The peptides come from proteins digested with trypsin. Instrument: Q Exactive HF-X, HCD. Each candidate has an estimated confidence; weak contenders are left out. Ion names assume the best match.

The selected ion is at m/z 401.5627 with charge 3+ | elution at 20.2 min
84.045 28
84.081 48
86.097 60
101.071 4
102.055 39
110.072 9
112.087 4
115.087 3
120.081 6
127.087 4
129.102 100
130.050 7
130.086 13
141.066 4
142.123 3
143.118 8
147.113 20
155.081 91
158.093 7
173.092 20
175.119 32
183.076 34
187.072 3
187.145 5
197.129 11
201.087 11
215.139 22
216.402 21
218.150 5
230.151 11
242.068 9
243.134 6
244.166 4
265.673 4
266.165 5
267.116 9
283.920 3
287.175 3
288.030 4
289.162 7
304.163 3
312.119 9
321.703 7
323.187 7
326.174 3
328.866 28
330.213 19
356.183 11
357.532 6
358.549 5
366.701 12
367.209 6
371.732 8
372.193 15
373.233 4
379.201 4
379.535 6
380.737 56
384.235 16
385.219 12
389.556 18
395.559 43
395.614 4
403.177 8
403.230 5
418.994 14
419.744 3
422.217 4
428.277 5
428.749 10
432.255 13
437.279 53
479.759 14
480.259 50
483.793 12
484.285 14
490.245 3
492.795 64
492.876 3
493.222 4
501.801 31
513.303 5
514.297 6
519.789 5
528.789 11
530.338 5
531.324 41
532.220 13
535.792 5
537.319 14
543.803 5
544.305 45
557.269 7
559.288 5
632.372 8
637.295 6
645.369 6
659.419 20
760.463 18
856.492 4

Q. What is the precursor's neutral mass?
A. The m/z less the proton mass (1.00728), all multiplied by 3, is 1201.666 Da.

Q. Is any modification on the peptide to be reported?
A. No modifications to list.

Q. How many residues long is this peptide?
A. Peptide length = 10 residues.

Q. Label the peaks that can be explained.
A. Imm-E-18 = 84.045, Imm-K-17 = 84.081, Imm-L/I = 86.097, a1 = 102.055, Imm-R-17 = 112.087, y1-18 = 129.102, y1-17 = 130.086, y1 = 147.113, a2 = 173.092, b2-18 = 183.076, internal LT-28 = 187.145, internal LT-18 = 197.129, b2 = 201.087, internal LT = 215.139, internal TK = 230.151, internal EL = 243.134, y4^2+ = 266.165, b3-18 = 312.119, y5-17^2+ = 321.703, y5^2+ = 330.213, y9^3+ = 358.549, internal VRE-18 = 367.209, y6-18^2+ = 371.732, y6^2+ = 380.737, internal VRE = 385.219, parent-18^3+ = 395.559, y7-18^2+ = 428.277, y3 = 432.255, y7^2+ = 437.279, y8-18^2+ = 492.795, y8^2+ = 501.801, y4-17 = 514.297, b9^2+ = 528.789, y4 = 531.324, y9^2+ = 537.319, y5 = 659.419, y6 = 760.463

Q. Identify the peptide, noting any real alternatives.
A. EAELTKVREK
P(correct): 99%
Close rivals: none found